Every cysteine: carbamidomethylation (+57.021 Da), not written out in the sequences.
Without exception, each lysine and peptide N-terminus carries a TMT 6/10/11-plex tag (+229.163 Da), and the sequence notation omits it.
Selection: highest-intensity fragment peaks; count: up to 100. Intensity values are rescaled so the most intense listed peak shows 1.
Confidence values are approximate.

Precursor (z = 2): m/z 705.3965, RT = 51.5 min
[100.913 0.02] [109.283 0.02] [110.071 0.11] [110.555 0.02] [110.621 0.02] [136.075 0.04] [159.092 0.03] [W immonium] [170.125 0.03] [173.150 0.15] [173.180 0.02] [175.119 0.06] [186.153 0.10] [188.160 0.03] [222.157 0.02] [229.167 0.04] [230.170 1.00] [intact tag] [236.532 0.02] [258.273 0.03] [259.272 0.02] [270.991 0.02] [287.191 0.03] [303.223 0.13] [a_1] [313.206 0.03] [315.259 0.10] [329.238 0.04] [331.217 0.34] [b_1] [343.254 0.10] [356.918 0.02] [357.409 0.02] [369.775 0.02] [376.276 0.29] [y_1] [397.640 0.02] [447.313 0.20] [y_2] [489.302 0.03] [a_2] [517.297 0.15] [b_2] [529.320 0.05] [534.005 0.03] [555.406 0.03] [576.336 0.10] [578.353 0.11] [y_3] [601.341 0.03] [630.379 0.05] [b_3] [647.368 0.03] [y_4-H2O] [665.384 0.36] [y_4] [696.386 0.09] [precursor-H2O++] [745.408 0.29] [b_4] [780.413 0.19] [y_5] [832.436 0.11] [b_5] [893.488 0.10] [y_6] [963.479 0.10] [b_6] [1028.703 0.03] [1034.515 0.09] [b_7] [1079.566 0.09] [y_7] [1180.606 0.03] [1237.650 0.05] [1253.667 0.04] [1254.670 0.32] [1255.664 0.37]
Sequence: TWLDSMAK
Conf.: 99%
Modifications: only the fixed ones | Calculated mass: 1408.7790 Da | Error: -0.4 ppm | Backbone bonds with an ion: 7 of 7 | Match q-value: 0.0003 | Measured neutral mass: 1408.778 Da | Residues whose order the peaks leave open: none

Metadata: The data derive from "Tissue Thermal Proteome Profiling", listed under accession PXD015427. Sample species: Rattus norvegicus. Thermal proteome profiling is applied to tissues from animals dosed with the histone deacetylase inhibitor panobinostat, and to whole blood, to map proteome-wide thermal stability and organ-specific target and off-target engagement. Samples heated across a temperature range are multiplexed with TMT10 labels, so each run holds several temperature points. Heated tissue or blood lysates processed with modified SP3, trypsin digestion, TMT10 labelling; shotgun LC-MS/MS on Q Exactive and Orbitrap Fusion Lumos. Protein cleavage by trypsin. Fragmentation technique: HCD.